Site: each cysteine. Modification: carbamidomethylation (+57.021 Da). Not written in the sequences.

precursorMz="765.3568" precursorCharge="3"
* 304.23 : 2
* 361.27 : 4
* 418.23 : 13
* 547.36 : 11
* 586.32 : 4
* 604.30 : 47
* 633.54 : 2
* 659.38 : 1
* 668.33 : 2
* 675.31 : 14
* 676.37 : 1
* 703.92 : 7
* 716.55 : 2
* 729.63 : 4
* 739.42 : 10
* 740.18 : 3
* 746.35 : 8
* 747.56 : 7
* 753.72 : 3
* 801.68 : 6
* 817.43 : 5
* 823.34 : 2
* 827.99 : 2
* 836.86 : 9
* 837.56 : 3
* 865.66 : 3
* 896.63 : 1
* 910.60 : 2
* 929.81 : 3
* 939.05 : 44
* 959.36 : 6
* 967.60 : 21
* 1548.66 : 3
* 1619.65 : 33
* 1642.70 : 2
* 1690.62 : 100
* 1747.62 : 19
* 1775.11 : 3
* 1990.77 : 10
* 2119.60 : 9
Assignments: y2 = 304.23 | y3 = 361.27 | y4 = 418.23 | y5 = 547.36 | y6 = 604.30 | y7 = 675.31 | y8 = 746.35 | y9 = 817.43 | y11 = 959.36 | b16^2 = 703.92 | b17^2 = 739.42 | b18 = 1548.66 | b19 = 1619.65 | b20 = 1690.62 | b21 = 1747.62 | b22^2 = 939.05 | b23^2 = 967.60 | b24 = 1990.77 | b20-H2O^2 = 836.86 | b22-H2O^2 = 929.81 | y7 M+1 = 676.37
Peptide call: RGP[+15.9949]GFGGYGPGSSAAAAAAAGEGGER [very weak]; alternatively RGPGFGGYGP[+15.9949]GSSAAAAAAAGEGGER [very weak]
The doubt is over which residue is modified.

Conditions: Biological source: Nephila pilipes. Sample conditions: material: dragline silk. Digested with trypsin. For these measurements the instrument was LTQ Orbitrap. Expect fragment mass errors of up to 0.5 m/z.